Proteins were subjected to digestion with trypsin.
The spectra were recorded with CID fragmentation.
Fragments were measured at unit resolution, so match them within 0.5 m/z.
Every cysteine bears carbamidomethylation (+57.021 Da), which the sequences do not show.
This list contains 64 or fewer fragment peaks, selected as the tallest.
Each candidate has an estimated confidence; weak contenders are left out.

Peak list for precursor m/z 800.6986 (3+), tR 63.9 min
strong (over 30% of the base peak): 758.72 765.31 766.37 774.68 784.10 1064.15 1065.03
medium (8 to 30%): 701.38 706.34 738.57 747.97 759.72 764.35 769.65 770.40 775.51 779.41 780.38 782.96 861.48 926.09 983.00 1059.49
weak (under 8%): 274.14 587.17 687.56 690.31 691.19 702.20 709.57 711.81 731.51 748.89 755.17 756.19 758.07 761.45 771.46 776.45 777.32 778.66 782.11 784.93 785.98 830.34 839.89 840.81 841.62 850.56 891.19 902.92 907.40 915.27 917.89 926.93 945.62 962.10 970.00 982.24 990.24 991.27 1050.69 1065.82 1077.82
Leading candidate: SWYIEDNINKFCENPDEVK - likely; SWYLEDNINKFCENPDEVK - long shot
These differ only by I and L, which have the same mass.
Neutral mass: 2399.074 Da
Annotation, taking the likeliest candidate: 274.14 b2+, 587.17 y5+, 690.31 y11++, 701.38 y6+, 702.20 y6+ 13C, 830.34 y7+, 850.56 b13++, 861.48 y14++, 907.40 b14++, 926.09 y15++, 1064.15 y17++